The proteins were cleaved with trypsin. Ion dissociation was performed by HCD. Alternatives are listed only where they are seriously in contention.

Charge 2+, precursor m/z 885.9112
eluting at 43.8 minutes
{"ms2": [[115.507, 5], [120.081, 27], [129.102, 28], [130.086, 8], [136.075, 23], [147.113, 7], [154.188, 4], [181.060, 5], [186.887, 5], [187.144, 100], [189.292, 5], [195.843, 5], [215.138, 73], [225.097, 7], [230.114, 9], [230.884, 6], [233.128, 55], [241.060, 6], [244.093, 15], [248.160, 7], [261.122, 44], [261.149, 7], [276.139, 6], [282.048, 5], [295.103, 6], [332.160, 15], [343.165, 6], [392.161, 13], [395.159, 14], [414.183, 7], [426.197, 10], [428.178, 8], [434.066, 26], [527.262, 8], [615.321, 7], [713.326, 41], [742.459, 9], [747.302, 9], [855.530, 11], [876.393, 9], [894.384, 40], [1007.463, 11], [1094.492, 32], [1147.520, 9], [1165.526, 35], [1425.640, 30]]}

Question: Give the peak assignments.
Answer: y1 147.11 | y6 747.30 | y7 894.38 | y8 1007.46 | y9 1094.49 | y10 1165.53 | y12 1425.64 | y12^2 713.33 | b2 215.14 | y1-H2O 129.10 | y1-NH3 130.09 | y10-H2O 1147.52 | a2 187.14 | internal-SH 225.10 | internal-PY-CO 233.13 | internal-PY 261.12 | internal-PYA 332.16 | internal-MPY 392.16 | immonium F 120.08 | immonium Y 136.08

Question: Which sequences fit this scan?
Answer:
- TLMPYASLFQ[+0.9840]SHSC[+57.0215]K (99%)